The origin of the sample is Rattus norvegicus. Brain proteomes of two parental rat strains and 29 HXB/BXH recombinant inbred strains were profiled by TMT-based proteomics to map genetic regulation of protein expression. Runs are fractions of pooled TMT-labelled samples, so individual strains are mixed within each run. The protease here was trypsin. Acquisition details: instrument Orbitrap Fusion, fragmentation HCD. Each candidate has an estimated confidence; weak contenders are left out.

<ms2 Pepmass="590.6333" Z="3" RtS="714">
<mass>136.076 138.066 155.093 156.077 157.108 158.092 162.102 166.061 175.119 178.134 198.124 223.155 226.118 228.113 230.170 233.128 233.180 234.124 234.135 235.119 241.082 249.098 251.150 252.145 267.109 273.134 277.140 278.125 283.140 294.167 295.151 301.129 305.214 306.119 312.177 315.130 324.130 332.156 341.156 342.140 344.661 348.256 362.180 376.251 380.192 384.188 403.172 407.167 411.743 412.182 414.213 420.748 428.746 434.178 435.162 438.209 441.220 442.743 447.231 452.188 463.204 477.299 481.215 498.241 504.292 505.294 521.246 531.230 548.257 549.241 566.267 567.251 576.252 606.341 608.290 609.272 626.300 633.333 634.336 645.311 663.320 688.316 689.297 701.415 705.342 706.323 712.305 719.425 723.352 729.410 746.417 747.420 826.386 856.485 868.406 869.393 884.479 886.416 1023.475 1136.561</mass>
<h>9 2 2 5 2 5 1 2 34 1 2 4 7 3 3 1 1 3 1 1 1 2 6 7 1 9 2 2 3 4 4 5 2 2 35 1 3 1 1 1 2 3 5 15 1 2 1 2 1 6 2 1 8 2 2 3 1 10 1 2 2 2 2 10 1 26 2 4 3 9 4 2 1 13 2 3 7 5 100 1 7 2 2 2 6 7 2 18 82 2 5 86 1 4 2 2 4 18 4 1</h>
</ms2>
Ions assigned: imm(Y) at 136.08 | y1-H2O at 157.11 | y1-NH3 at 158.09 | y1 at 175.12 | PQ-CO internal at 198.12 | LH-CO internal at 223.16 | PQ internal at 226.12 | EH-H2O internal at 249.10 | LH internal at 251.15 | EH internal at 267.11 | HY-CO internal at 273.13 | PQG internal at 283.14 | y2-H2O at 294.17 | y2-NH3 at 295.15 | HY internal at 301.13 | tag ion at 305.21 | GEH-H2O internal at 306.12 | y2 at 312.18 | QGE internal at 315.13 | GEH internal at 324.13 | a1 at 348.26 | y6 2+ at 362.18 | b1 at 376.25 | ELH internal at 380.19 | PQGE internal at 412.18 | LHY internal at 414.21 | y3 at 441.22 | b5 2+ at 442.74 | QGEH internal at 452.19 | a2 at 477.30 | y4-NH3 at 481.22 | y4 at 498.24 | b2 at 505.29 | PQGEH internal at 549.24 | a3 at 606.34 | y5-H2O at 608.29 | y5-NH3 at 609.27 | y5 at 626.30 | b3 at 634.34 | y6-H2O at 705.34 | y6-NH3 at 706.32 | a4 at 719.43 | y6 at 723.35 | b4-H2O at 729.41 | b4 at 747.42 | a5 at 856.49 | y7-H2O at 868.41 | y7-NH3 at 869.39 | b5 at 884.48 | y7 at 886.42 | y8 at 1023.48 | y9 at 1136.56
Top candidate: (+304.21)-AEELHYPQGEHR (0.99)
Theoretical neutral mass: 1768.8817 Da
Error: -2.1 ppm
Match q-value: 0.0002
Source protein: Reticulocalbin-2 (Rcn2, Q62703)
Position in protein: 28-39
Order not shown by the fragments: none